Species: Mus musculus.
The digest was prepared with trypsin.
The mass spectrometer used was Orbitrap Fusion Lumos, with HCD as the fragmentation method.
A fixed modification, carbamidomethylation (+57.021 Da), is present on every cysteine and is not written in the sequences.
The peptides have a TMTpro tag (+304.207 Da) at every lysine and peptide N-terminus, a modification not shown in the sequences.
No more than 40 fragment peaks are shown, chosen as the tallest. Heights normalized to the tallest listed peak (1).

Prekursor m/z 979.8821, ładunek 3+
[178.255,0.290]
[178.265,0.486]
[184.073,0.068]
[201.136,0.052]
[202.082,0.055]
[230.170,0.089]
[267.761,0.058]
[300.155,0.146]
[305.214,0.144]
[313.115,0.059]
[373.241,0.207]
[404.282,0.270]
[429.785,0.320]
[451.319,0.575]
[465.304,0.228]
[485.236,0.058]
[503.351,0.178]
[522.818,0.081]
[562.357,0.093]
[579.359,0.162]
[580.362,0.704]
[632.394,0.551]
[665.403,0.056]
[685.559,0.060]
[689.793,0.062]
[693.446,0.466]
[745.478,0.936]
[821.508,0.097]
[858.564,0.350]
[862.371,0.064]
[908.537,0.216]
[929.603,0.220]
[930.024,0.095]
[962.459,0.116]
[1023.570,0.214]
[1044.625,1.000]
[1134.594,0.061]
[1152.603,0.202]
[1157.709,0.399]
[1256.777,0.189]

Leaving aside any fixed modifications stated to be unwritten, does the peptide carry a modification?
Negative.

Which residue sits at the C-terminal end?
K, lysine.

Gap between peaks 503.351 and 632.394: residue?
Between the peaks lies a gap of 129.043, matching glutamate (E), for which the residue mass is 129.043.

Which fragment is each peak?
mz,ion
451.319,y1 +K
580.362,y2 +E
693.446,y3 +I
821.508,y4 +Q
908.537,y5 +S
1023.570,y6 +D
1152.603,y7 +E
404.282,b1 +V
503.351,b2 +V
632.394,b3 +E
745.478,b4 +L
858.564,b5 +L
929.603,b6 +A
1044.625,b7 +D
1157.709,b8 +I
1256.777,b9 +V
562.357,y2-H2O
1134.594,y7-H2O
184.073,NS-H2O internal
202.082,NS internal
300.155,LAD internal
305.214,cleaved tag

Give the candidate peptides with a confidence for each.
VVELLADIVQNSSLEDSQIEK (confidence 0.99)